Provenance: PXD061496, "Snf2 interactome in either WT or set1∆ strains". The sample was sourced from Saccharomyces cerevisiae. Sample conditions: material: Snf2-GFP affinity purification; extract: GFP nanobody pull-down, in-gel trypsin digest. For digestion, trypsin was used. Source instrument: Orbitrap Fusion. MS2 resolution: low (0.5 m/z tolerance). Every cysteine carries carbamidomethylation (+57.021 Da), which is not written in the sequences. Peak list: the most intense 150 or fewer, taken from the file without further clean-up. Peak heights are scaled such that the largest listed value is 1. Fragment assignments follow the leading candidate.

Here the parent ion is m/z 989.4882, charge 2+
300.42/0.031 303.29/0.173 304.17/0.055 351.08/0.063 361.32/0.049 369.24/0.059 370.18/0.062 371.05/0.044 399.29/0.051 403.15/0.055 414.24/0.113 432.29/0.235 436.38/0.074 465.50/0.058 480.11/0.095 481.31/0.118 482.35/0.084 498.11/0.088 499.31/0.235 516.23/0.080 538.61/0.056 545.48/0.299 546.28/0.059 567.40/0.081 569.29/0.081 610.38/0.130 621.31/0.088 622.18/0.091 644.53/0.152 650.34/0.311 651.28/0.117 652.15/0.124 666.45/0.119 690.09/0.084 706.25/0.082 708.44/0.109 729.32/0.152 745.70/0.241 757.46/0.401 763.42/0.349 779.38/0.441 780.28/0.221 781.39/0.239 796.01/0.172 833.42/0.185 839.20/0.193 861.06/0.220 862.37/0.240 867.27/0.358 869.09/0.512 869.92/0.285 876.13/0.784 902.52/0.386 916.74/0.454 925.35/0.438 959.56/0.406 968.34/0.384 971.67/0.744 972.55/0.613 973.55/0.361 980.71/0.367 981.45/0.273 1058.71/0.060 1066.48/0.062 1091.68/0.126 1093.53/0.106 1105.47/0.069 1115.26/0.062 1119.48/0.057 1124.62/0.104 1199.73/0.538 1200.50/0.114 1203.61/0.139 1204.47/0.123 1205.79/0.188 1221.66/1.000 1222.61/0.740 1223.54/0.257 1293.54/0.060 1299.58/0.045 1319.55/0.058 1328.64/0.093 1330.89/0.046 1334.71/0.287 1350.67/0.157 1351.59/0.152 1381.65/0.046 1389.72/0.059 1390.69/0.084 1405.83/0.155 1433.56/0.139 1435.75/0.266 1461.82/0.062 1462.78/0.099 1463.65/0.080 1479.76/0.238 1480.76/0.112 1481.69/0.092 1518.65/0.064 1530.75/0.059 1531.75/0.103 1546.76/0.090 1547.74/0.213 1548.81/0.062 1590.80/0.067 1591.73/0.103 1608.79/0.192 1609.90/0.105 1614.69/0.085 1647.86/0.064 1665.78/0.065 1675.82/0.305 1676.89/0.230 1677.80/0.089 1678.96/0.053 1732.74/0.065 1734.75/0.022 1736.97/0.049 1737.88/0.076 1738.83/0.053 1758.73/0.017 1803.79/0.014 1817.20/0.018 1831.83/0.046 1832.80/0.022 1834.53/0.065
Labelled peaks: y3 (303.29); y4 (432.29); y5 (545.48); y6 (644.53); y9 (973.55); y11 (1199.73); y12 (1328.64); y13 (1479.76); y14 (1608.79); y15 (1736.97); y15 2+ (869.09); b3 (370.18); b4 (499.31); b5 (650.34); b6 (779.38); b9 (1119.48); b11 (1334.71); b12 (1433.56); b13 (1546.76); b14 (1675.82); b15 (1732.74); b16 (1831.83); b16 2+ (916.74); y4-H2O (414.24); y13-H2O (1461.82); y14-H2O (1590.80); y14-NH3 (1591.73); b4-H2O (481.31); a14 (1647.86); p-H2O 2+ (980.71); b5 isotope (651.28); b6 isotope (780.28); y13 isotope (1480.76); y14 isotope (1609.90); b14 isotope (1676.89); b16 isotope (1832.80)
Leading candidate: IQKEEEPENNTVIEGVK with a sodium ion in place of a proton (+21.982 Da); the site is not settled - 0.90
Taxon: Saccharomyces cerevisiae | Neutral mass: 1976.962 Da